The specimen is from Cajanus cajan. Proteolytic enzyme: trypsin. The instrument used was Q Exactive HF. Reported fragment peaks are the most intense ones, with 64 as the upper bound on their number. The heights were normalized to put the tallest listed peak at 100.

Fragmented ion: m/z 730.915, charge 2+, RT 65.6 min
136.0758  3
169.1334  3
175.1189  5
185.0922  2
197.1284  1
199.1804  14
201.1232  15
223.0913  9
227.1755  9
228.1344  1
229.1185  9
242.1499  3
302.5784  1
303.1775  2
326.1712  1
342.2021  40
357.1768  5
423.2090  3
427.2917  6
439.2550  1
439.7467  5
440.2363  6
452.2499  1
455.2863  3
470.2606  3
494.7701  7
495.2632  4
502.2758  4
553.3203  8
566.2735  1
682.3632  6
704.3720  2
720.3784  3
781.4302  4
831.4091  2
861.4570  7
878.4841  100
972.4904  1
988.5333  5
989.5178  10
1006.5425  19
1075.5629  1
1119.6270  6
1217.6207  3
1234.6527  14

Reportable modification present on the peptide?
The answer is no.

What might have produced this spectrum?
#1 ILDIQPVEIHQR - secure

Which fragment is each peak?
175.12 [y1], 303.18 [y2], 440.24 [y3], 553.32 [y4], 682.36 [y5], 781.43 [y6], 878.48 [y7], 439.75 [y7^2], 1006.54 [y8], 1119.63 [y9], 1234.65 [y10], 227.18 [b2], 342.20 [b3], 455.29 [b4], 423.21 [y3-NH3], 861.46 [y7-NH3], 988.53 [y8-H2O], 989.52 [y8-NH3], 494.77 [y8-H2O^2], 495.26 [y8-NH3^2], 1217.62 [y10-NH3], 199.18 [a2], 427.29 [a4], 169.13 [int(PV-CO)], 197.13 [int(PV)], 201.12 [int(LD-CO)], 229.12 [int(LD)], 242.15 [int(IQ)], 326.17 [int(PVE)], 357.18 [int(DIQ)], 439.26 [int(PVEI)], 470.26 [int(LDIQ)], 704.37 [int(PVEIHQ)]

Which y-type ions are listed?
y1, y2, y3, y4, y5, y6, y7, y8, y9 and y10.

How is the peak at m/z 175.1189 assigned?
m/z 175.1189: y1, the last residue (R), charge 1+.

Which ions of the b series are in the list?
b2, b3 and b4.